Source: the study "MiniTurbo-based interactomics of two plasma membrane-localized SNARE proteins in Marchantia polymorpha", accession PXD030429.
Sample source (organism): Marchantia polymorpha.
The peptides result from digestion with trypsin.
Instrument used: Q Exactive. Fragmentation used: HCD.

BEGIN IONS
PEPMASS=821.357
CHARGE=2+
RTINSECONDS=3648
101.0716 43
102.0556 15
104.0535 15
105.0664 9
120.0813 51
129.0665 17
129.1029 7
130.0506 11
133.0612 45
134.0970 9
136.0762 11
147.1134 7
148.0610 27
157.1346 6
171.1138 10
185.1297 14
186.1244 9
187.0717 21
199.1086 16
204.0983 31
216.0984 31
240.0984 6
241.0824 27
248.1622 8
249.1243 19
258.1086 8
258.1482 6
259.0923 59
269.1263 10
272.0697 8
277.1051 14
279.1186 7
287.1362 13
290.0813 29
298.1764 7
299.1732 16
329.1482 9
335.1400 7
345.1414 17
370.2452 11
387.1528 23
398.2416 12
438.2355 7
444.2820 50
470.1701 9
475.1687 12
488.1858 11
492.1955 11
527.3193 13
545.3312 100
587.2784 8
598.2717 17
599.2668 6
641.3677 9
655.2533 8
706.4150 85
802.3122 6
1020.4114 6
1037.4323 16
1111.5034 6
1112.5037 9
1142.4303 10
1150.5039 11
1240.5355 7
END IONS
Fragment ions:
101.0716: imm Q
102.0556: imm E
130.0506: y1-H2O
136.0762: imm Y
148.0610: y1
157.1346: a2
185.1297: b2
259.0923: y2-H2O
277.1051: y2
299.1732: b3
329.1482: int(NVD)
345.1414: int(SQE)
370.2452: a4
387.1528: y3-H2O
398.2416: b4
475.1687: y4-NH3
492.1955: y4
587.2784: y5-H2O
1020.4114: b9-NH3
1037.4323: b9
Suggested sequence: IANVDC[Carbamidomethyl]SYNLSQEE
Conf.: almost certain, 99%
Molecular formula: C67H104N18O28S
Bonds covered: 7 of 13
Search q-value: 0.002
Organism: Marchantia polymorpha
Residues the ladder does not order: I1-A2, D5-N9, S11-Q12